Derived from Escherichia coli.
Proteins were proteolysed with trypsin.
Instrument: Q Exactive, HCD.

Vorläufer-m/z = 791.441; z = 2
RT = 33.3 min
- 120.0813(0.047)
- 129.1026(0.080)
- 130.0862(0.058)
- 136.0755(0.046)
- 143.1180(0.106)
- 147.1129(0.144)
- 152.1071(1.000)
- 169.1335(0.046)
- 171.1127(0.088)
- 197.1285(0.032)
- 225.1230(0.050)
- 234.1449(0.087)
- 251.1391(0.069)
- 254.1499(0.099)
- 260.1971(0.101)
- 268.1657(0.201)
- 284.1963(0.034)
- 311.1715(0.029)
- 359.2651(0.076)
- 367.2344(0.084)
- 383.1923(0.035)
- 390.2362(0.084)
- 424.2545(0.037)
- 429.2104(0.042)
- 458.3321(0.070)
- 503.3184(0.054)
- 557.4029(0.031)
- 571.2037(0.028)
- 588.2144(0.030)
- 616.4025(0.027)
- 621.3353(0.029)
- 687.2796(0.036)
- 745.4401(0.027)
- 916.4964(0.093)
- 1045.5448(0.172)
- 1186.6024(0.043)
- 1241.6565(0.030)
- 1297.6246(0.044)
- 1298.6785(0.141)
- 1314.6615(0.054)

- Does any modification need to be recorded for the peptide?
  The answer is yes: crotonylation on K5.

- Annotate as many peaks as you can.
  147.1129 is y1 +K, 260.1971 is y2 +I, 359.2651 is y3 +V, 458.3321 is y4 +V, 557.4029 is y5 +V, 916.4964 is y8 +EDD, 1045.5448 is y9 +E, 1241.6565 is y10 +K(cr), 621.3353 is y10^2, 1298.6785 is y11 +G, 171.1127 is b2 +GL, 284.1963 is b3 +I, 129.1026 is y1-H2O, 130.0862 is y1-NH3, 143.1180 is a2, 367.2344 is IGK(cr) internal, 383.1923 is GK(cr)E internal

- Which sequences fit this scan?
  GLIGK(cr)EEDDVVVIK (confidence 99%)

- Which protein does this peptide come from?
  Transcription elongation factor GreA (greA, P0A6W7), residues 129 to 142.

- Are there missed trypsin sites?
  The peptide contains none.